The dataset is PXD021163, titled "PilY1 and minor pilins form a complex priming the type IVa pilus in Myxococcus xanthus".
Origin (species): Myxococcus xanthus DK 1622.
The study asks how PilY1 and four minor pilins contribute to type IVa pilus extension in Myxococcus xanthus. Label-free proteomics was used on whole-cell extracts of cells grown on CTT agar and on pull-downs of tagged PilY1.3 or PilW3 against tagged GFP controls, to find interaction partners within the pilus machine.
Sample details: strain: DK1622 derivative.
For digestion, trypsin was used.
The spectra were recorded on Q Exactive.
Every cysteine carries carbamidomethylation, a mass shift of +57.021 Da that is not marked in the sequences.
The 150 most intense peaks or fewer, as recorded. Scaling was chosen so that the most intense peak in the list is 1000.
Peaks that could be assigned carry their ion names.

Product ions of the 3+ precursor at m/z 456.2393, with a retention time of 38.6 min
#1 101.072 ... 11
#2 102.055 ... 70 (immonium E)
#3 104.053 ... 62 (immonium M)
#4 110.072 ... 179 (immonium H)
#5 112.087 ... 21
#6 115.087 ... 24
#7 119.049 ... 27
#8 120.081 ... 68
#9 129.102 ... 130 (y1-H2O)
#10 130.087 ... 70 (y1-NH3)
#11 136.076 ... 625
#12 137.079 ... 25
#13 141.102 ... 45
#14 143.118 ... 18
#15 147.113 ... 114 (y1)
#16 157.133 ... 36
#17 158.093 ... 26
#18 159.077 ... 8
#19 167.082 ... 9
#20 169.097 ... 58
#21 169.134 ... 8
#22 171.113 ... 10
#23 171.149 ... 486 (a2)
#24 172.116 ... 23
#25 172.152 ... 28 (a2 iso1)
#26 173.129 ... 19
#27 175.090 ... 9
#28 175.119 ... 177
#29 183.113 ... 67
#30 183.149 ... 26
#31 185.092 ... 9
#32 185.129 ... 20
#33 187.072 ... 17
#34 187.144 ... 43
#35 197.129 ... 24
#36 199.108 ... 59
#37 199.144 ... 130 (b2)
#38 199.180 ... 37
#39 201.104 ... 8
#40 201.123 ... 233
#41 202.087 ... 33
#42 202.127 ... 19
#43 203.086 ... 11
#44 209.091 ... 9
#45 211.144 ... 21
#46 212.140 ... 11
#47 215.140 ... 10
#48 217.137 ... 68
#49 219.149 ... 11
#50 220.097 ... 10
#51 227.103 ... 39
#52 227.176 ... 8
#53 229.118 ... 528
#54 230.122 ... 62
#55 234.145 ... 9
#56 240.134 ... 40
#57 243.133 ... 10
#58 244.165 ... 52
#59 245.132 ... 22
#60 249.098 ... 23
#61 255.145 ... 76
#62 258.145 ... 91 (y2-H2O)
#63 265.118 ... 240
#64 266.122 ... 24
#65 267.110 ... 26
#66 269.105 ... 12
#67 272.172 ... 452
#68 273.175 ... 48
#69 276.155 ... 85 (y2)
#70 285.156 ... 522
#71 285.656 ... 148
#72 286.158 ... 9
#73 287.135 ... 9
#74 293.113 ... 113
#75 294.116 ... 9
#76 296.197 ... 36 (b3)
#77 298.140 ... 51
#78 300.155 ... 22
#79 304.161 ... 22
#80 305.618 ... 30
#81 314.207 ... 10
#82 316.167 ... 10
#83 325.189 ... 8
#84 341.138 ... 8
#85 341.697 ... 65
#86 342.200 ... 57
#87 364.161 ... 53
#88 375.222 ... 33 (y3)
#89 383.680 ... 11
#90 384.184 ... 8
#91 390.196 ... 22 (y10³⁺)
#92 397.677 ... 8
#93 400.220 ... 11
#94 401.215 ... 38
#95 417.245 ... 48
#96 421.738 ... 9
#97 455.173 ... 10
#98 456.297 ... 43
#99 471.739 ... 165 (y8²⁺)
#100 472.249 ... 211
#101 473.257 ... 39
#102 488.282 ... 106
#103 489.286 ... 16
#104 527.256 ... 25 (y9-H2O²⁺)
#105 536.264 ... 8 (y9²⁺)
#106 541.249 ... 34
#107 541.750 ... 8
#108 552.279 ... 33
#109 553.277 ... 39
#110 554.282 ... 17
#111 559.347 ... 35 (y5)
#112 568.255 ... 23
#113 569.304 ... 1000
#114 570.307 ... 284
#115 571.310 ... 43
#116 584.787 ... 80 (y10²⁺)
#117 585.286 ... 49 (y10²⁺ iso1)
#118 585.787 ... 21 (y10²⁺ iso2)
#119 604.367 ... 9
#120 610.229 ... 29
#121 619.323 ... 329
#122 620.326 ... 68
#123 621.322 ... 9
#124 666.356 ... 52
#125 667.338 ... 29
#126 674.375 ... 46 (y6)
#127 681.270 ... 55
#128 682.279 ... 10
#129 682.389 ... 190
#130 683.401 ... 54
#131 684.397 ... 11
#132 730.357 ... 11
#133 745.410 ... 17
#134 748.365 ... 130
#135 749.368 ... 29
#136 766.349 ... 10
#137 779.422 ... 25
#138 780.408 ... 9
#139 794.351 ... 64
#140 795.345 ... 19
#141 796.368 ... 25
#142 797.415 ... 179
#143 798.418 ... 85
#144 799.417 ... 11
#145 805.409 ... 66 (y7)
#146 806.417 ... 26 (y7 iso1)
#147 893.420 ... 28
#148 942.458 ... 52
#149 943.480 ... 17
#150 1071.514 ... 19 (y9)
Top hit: VVPEHMDALVEK, probability 99%
Mass error: -0.1 ppm | Share of listed intensity explained: 20% | Cleavages seen: 9 of 11 | From protein: UDP-N-acetylglucosamine 1-carboxyvinyltransferase (murA, Q1D2Q7) | Location: 257-268 | Neutral mass: 1365.696 Da